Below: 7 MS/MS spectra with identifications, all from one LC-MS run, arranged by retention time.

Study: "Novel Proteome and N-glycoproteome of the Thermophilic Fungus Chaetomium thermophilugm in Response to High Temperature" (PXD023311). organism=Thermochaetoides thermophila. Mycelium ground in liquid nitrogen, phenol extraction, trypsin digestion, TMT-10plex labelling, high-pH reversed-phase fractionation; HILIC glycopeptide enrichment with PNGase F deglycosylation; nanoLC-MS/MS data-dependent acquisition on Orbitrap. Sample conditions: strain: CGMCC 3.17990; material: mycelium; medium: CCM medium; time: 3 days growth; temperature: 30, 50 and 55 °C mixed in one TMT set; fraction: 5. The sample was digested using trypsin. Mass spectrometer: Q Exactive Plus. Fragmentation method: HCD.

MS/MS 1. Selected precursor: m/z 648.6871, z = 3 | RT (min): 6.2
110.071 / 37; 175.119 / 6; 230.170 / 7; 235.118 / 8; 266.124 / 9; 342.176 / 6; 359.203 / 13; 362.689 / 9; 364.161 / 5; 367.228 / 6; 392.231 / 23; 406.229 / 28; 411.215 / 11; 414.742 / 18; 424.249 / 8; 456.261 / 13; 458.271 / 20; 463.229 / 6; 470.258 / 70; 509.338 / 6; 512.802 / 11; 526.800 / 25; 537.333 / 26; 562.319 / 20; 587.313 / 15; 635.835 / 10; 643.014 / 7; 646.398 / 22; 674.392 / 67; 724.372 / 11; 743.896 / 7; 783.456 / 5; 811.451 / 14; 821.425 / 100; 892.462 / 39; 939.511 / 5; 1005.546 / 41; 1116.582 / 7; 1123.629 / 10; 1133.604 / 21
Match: (+229.16)-HGLHHQLAPHEVPSR - near certain, 99%
Intensity explained: 92%
Explained peaks:
110.071 / 37 = H immonium; 175.119 / 6 = y1; 230.170 / 7 = cleaved tag; 235.118 / 8 = int PH; 266.124 / 9 = int HQ; 342.176 / 6 = y3-NH3; 359.203 / 13 = y3; 362.689 / 9 = y6^2; 364.161 / 5 = int PHE; 367.228 / 6 = b1; 392.231 / 23 = unknown; 406.229 / 28 = b5^2; 411.215 / 11 = y7^2; 414.742 / 18 = unknown; 424.249 / 8 = b2; 456.261 / 13 = unknown; 458.271 / 20 = y4; 463.229 / 6 = int PHEV; 470.258 / 70 = b6^2; 509.338 / 6 = a3; 512.802 / 11 = unknown; 526.800 / 25 = b7^2; 537.333 / 26 = b3; 562.319 / 20 = b8^2; 587.313 / 15 = y5; 635.835 / 10 = y11^2; 643.014 / 7 = precursor-NH3^3; 646.398 / 22 = a4; 674.392 / 67 = b4; 724.372 / 11 = y6; 743.896 / 7 = b11^2; 783.456 / 5 = a5; 811.451 / 14 = b5; 821.425 / 100 = y7; 892.462 / 39 = y8; 939.511 / 5 = b6; 1005.546 / 41 = y9; 1116.582 / 7 = y10-NH3; 1123.629 / 10 = b8; 1133.604 / 21 = y10

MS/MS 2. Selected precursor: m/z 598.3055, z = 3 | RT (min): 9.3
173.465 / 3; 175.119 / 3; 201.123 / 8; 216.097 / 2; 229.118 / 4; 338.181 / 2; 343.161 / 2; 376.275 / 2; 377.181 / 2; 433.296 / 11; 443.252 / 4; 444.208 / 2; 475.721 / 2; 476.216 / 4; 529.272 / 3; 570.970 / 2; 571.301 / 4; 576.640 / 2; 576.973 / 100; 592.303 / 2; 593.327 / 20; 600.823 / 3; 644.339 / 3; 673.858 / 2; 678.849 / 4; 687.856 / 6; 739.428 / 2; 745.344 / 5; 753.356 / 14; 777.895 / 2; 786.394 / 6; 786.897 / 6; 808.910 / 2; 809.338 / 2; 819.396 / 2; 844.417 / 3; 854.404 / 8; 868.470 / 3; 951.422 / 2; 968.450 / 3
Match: (+229.16)-LREQEVSESSPM(+15.99)R - very likely, 90%
Intensity explained: 55%
Explained peaks:
173.465 / 3 = unknown; 175.119 / 3 = y1; 201.123 / 8 = unknown; 216.097 / 2 = unknown; 229.118 / 4 = unknown; 338.181 / 2 = unknown; 343.161 / 2 = unknown; 376.275 / 2 = unknown; 377.181 / 2 = unknown; 433.296 / 11 = unknown; 443.252 / 4 = b5^2; 444.208 / 2 = unknown; 475.721 / 2 = unknown; 476.216 / 4 = unknown; 529.272 / 3 = y5-CH4SO; 570.970 / 2 = unknown; 571.301 / 4 = unknown; 576.640 / 2 = unknown; 576.973 / 100 = precursor-CH4SO^3; 592.303 / 2 = precursor-H2O^3; 593.327 / 20 = unknown; 600.823 / 3 = b8^2; 644.339 / 3 = b9^2; 673.858 / 2 = unknown; 678.849 / 4 = b10-H2O^2; 687.856 / 6 = b10^2; 739.428 / 2 = b4-NH3; 745.344 / 5 = y7-CH4SO; 753.356 / 14 = unknown; 777.895 / 2 = unknown; 786.394 / 6 = unknown; 786.897 / 6 = unknown; 808.910 / 2 = unknown; 809.338 / 2 = y7; 819.396 / 2 = unknown; 844.417 / 3 = y8-CH4SO; 854.404 / 8 = unknown; 868.470 / 3 = b5-NH3; 951.422 / 2 = unknown; 968.450 / 3 = unknown

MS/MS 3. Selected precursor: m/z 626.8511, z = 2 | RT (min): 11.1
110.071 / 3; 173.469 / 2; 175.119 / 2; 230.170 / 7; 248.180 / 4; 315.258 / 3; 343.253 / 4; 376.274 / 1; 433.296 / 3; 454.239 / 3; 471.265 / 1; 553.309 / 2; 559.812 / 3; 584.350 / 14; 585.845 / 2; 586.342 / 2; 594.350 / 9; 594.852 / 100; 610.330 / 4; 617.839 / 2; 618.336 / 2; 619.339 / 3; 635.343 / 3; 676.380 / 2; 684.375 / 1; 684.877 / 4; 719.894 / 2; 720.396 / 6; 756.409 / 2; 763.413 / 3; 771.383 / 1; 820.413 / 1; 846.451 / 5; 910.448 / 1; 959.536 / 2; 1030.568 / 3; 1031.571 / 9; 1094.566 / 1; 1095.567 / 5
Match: (+229.16)-LM(+15.99)SNEGK(+229.16) - very likely, 90%
Intensity explained: 58%
Explained peaks:
110.071 / 3 = unknown; 173.469 / 2 = unknown; 175.119 / 2 = unknown; 230.170 / 7 = cleaved tag; 248.180 / 4 = unknown; 315.258 / 3 = a1; 343.253 / 4 = b1; 376.274 / 1 = y1; 433.296 / 3 = y2; 454.239 / 3 = unknown; 471.265 / 1 = unknown; 553.309 / 2 = unknown; 559.812 / 3 = unknown; 584.350 / 14 = unknown; 585.845 / 2 = unknown; 586.342 / 2 = unknown; 594.350 / 9 = unknown; 594.852 / 100 = precursor-CH4SO^2; 610.330 / 4 = unknown; 617.839 / 2 = unknown; 618.336 / 2 = precursor-NH3^2; 619.339 / 3 = unknown; 635.343 / 3 = unknown; 676.380 / 2 = y4; 684.375 / 1 = unknown; 684.877 / 4 = unknown; 719.894 / 2 = unknown; 720.396 / 6 = unknown; 756.409 / 2 = b5-CH4SO; 763.413 / 3 = y5; 771.383 / 1 = unknown; 820.413 / 1 = unknown; 846.451 / 5 = y6-CH4SO; 910.448 / 1 = y6; 959.536 / 2 = unknown; 1030.568 / 3 = unknown; 1031.571 / 9 = unknown; 1094.566 / 1 = unknown; 1095.567 / 5 = unknown

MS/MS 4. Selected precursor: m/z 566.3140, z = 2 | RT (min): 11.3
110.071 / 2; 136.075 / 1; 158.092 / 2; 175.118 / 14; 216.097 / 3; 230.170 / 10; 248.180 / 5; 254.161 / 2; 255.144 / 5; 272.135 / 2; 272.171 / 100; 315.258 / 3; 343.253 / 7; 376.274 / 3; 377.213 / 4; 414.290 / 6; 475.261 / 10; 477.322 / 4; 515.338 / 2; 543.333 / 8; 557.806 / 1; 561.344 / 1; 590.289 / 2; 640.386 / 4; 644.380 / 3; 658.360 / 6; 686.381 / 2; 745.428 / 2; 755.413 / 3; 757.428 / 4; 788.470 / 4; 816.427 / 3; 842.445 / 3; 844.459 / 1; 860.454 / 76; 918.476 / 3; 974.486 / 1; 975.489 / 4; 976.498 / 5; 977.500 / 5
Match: (+229.16)-LAETTDPR - near certain, 99%
Intensity explained: 75%
Explained peaks:
110.071 / 2 = unknown; 136.075 / 1 = unknown; 158.092 / 2 = y1-NH3; 175.118 / 14 = y1; 216.097 / 3 = unknown; 230.170 / 10 = cleaved tag; 248.180 / 5 = unknown; 254.161 / 2 = y2-H2O; 255.144 / 5 = y2-NH3; 272.135 / 2 = unknown; 272.171 / 100 = y2; 315.258 / 3 = a1; 343.253 / 7 = b1; 376.274 / 3 = unknown; 377.213 / 4 = unknown; 414.290 / 6 = b2; 475.261 / 10 = unknown; 477.322 / 4 = unknown; 515.338 / 2 = a3; 543.333 / 8 = b3; 557.806 / 1 = unknown; 561.344 / 1 = unknown; 590.289 / 2 = unknown; 640.386 / 4 = unknown; 644.380 / 3 = b4; 658.360 / 6 = unknown; 686.381 / 2 = unknown; 745.428 / 2 = b5; 755.413 / 3 = unknown; 757.428 / 4 = unknown; 788.470 / 4 = unknown; 816.427 / 3 = unknown; 842.445 / 3 = b6-H2O; 844.459 / 1 = unknown; 860.454 / 76 = b6; 918.476 / 3 = unknown; 974.486 / 1 = unknown; 975.489 / 4 = unknown; 976.498 / 5 = unknown; 977.500 / 5 = unknown

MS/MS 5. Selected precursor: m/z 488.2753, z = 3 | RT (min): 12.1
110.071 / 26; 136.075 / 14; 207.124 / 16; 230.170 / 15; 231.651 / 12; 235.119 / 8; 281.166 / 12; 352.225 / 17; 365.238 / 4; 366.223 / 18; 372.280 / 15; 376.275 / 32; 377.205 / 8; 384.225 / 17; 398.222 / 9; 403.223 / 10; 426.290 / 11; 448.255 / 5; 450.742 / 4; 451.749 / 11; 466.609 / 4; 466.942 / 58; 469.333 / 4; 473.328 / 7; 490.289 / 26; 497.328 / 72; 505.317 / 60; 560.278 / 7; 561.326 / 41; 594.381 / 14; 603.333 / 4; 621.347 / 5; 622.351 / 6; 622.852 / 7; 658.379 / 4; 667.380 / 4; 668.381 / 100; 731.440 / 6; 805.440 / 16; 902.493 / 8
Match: (+229.16)-M(+15.99)IAPHYEK(+229.16) - near certain, 99%
Intensity explained: 79%
Explained peaks:
110.071 / 26 = H immonium; 136.075 / 14 = Y immonium; 207.124 / 16 = int PH-CO; 230.170 / 15 = cleaved tag; 231.651 / 12 = unknown; 235.119 / 8 = int PH; 281.166 / 12 = unknown; 352.225 / 17 = unknown; 365.238 / 4 = unknown; 366.223 / 18 = unknown; 372.280 / 15 = unknown; 376.275 / 32 = y1; 377.205 / 8 = b1; 384.225 / 17 = unknown; 398.222 / 9 = b5^2; 403.223 / 10 = y4^2; 426.290 / 11 = b2-CH4SO; 448.255 / 5 = unknown; 450.742 / 4 = unknown; 451.749 / 11 = y5^2; 466.609 / 4 = unknown; 466.942 / 58 = precursor-CH4SO^3; 469.333 / 4 = unknown; 473.328 / 7 = unknown; 490.289 / 26 = b2; 497.328 / 72 = b3-CH4SO; 505.317 / 60 = y2; 560.278 / 7 = unknown; 561.326 / 41 = b3; 594.381 / 14 = b4-CH4SO; 603.333 / 4 = unknown; 621.347 / 5 = unknown; 622.351 / 6 = unknown; 622.852 / 7 = unknown; 658.379 / 4 = b4; 667.380 / 4 = unknown; 668.381 / 100 = y3; 731.440 / 6 = b5-CH4SO; 805.440 / 16 = y4; 902.493 / 8 = y5

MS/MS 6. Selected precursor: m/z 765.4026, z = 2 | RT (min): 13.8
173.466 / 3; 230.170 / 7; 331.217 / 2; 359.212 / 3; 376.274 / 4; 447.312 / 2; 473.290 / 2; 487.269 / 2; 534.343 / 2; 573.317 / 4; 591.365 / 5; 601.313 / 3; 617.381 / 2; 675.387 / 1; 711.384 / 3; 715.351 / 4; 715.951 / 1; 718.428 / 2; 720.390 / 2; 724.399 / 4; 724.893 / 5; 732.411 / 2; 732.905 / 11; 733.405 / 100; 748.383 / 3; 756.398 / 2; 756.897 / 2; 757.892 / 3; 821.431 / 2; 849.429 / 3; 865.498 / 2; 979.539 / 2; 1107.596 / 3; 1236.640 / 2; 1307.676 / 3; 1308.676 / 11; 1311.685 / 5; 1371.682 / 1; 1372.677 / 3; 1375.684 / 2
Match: (+229.16)-EGANFTM(+15.99)SAK(+229.16) - very likely, 90%
Intensity explained: 68%
Explained peaks:
173.466 / 3 = unknown; 230.170 / 7 = cleaved tag; 331.217 / 2 = a1; 359.212 / 3 = b1; 376.274 / 4 = y1; 447.312 / 2 = y2; 473.290 / 2 = unknown; 487.269 / 2 = b3; 534.343 / 2 = y3; 573.317 / 4 = a4; 591.365 / 5 = unknown; 601.313 / 3 = b4; 617.381 / 2 = y4-CH4SO; 675.387 / 1 = unknown; 711.384 / 3 = unknown; 715.351 / 4 = unknown; 715.951 / 1 = unknown; 718.428 / 2 = y5-CH4SO; 720.390 / 2 = a5; 724.399 / 4 = unknown; 724.893 / 5 = unknown; 732.411 / 2 = unknown; 732.905 / 11 = unknown; 733.405 / 100 = precursor-CH4SO^2; 748.383 / 3 = b5; 756.398 / 2 = precursor-H2O^2; 756.897 / 2 = precursor-NH3^2; 757.892 / 3 = unknown; 821.431 / 2 = a6; 849.429 / 3 = b6; 865.498 / 2 = y6-CH4SO; 979.539 / 2 = y7-CH4SO; 1107.596 / 3 = y9-CH4SO; 1236.640 / 2 = unknown; 1307.676 / 3 = unknown; 1308.676 / 11 = unknown; 1311.685 / 5 = unknown; 1371.682 / 1 = unknown; 1372.677 / 3 = unknown; 1375.684 / 2 = unknown

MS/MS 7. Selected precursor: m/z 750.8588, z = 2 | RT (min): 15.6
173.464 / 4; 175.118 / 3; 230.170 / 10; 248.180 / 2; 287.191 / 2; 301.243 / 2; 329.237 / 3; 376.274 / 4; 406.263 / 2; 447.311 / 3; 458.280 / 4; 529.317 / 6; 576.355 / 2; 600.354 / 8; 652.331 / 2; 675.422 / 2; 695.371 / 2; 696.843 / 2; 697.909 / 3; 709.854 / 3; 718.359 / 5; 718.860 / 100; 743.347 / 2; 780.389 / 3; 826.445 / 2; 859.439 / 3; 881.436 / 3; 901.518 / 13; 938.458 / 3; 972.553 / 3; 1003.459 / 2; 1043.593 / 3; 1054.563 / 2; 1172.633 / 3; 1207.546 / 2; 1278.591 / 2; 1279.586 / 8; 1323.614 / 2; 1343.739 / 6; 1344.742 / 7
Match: (+229.16)-GFSMQTGPSGM(+15.99)R - very likely, 90%
Intensity explained: 54%
Explained peaks:
173.464 / 4 = unknown; 175.118 / 3 = y1; 230.170 / 10 = cleaved tag; 248.180 / 2 = unknown; 287.191 / 2 = b1; 301.243 / 2 = unknown; 329.237 / 3 = unknown; 376.274 / 4 = unknown; 406.263 / 2 = a2; 447.311 / 3 = unknown; 458.280 / 4 = unknown; 529.317 / 6 = unknown; 576.355 / 2 = unknown; 600.354 / 8 = unknown; 652.331 / 2 = b4; 675.422 / 2 = unknown; 695.371 / 2 = unknown; 696.843 / 2 = unknown; 697.909 / 3 = unknown; 709.854 / 3 = unknown; 718.359 / 5 = unknown; 718.860 / 100 = precursor-CH4SO^2; 743.347 / 2 = unknown; 780.389 / 3 = b5; 826.445 / 2 = unknown; 859.439 / 3 = unknown; 881.436 / 3 = b6; 901.518 / 13 = unknown; 938.458 / 3 = b7; 972.553 / 3 = unknown; 1003.459 / 2 = y10-CH4SO; 1043.593 / 3 = unknown; 1054.563 / 2 = unknown; 1172.633 / 3 = unknown; 1207.546 / 2 = unknown; 1278.591 / 2 = unknown; 1279.586 / 8 = unknown; 1323.614 / 2 = unknown; 1343.739 / 6 = unknown; 1344.742 / 7 = unknown